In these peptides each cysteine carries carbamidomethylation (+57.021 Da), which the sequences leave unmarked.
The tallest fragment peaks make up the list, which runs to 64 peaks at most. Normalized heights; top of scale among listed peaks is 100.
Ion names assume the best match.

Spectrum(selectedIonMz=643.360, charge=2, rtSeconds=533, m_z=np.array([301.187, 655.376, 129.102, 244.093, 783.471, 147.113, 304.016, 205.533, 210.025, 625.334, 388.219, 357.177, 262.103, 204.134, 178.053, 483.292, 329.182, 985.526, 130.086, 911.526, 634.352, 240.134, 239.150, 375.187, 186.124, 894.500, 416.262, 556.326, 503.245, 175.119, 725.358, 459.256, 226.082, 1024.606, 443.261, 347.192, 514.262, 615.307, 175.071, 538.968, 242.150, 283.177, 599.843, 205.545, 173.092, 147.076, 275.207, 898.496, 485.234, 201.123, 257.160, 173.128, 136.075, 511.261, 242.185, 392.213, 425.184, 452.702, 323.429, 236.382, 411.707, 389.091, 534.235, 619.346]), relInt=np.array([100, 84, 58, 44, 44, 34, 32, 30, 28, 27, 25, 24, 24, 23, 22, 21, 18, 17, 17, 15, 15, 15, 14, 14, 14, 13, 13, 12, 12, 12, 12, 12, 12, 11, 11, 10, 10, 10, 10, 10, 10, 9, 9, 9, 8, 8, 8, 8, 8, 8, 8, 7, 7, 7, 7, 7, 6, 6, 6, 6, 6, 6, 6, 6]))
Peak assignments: y1-H2O = 129.102, y1-NH3 = 130.086, a2 = 147.076, y1 = 147.113, int. SL-CO = 173.128, b2 = 175.071, y2-H2O = 186.124, int. SL = 201.123, y2 = 204.134, int. LQ = 242.150, b3-H2O = 244.093, int. QK = 257.160, b3 = 262.103, y3-H2O = 283.177, y3 = 301.187, int. SLQ = 329.182, a4 = 347.192, b4-H2O = 357.177, b4 = 375.187, y4 = 388.219, y5 = 459.256, b5-H2O = 485.234, b5 = 503.245, y11^2 = 556.326, y12^2 = 599.843, prec-H2O^2 = 634.352, y7 = 655.376, y8 = 783.471, y9-NH3 = 894.500, b9 = 898.496, y9 = 911.526, b10 = 985.526, y10 = 1024.606
Leading candidate: SSSLQKPVASPGK
Reliability: 0.99
Competing matches: none close
Chemical formula: C55H96N16O19; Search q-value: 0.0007

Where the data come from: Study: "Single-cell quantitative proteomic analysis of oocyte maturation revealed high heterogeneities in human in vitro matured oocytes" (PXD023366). The sample comes from Homo sapiens. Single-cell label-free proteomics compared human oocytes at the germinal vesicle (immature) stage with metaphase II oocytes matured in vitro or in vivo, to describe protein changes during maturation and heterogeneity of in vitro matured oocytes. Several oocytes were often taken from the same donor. Conditions of this sample: material: oocyte (single cell); time: germinal vesicle stage; treatment: none (immature). Peptides were generated by digestion with trypsin. Acquisition details: instrument Q Exactive HF, fragmentation HCD.